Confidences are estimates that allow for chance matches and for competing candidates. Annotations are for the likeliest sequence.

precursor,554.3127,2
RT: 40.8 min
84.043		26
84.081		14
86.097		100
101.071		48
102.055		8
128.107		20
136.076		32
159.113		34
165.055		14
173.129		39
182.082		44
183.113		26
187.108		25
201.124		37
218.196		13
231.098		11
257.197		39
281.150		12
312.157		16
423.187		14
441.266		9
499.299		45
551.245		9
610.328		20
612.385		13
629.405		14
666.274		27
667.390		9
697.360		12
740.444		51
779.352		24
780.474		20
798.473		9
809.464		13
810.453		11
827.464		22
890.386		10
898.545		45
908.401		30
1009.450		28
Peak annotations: 182.082 -> y1 +Y, 281.150 -> y2 +V, 499.299 -> b4, 612.385 -> b5 +I, 740.444 -> b6 +Q, 809.464 -> b7-H2O, 810.453 -> b7-NH3, 84.043 -> imm Q-NH3, 84.081 -> imm K-NH3, 86.097 -> imm L/I, 101.071 -> imm Q, 136.076 -> imm Y
Match: RVKDIQSVY (99%)
PTMs: none; Formula: C49H82N14O15; Cleavages seen: 5 of 8; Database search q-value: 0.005; Source protein: Protein artemis (DCLRE1C, Q96SD1); Residues: 155-163; Species: Homo sapiens

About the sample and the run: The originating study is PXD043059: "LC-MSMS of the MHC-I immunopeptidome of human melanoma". The material is from Homo sapiens. Sample conditions: extract: MHC class I immunoprecipitated peptides. The peptides went into the measurement without being digested by a protease. Instrument | orbitrap.